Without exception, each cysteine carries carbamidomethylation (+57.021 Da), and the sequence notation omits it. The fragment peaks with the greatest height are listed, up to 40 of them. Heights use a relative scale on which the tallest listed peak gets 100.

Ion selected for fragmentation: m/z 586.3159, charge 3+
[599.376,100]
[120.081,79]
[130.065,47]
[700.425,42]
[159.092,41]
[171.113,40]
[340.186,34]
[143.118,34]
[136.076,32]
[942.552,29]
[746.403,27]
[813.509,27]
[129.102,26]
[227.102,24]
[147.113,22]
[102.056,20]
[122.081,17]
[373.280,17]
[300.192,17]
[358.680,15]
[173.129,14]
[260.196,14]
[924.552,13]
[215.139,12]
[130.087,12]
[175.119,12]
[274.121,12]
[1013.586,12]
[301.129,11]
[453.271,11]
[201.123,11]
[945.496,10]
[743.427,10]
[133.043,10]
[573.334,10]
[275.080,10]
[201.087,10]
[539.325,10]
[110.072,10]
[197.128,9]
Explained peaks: 147.113 y_1 +K, 260.196 y_2 +L, 373.280 y_3 +L, 599.376 y_5 +PE, 300.192 y_5++, 700.425 y_6 +T, 813.509 y_7 +L, 942.552 y_8 +E, 1013.586 y_9 +A, 171.113 b_2 +VA, 129.102 y_1-H2O, 130.087 y_1-NH3, 143.118 a_2, 197.128 int. LT-H2O, 201.087 int. AE, 215.139 int. LT, 227.102 int. PE, 274.121 int. LC, 275.080 int. CN, 301.129 int. NW, 340.186 int. PEL, 453.271 int. PELL, 102.056 immonium E, 133.043 immonium C(cam), 159.092 immonium W
ID: VALCNWAELTPELLK (very strong, 99%)
Modifications: only the fixed ones | Monoisotopic mass: 1755.9229 Da | Mass error: +1.7 ppm | Intensity explained: 65% | Protein match: Ropporin-1B (ROPN1B, Q9BZX4) | Species: Homo sapiens

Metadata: The sample was sourced from Homo sapiens. Conditions of this sample: material: ejaculated spermatozoa. Digestion enzyme: trypsin. Tandem mass spectra were obtained by HCD.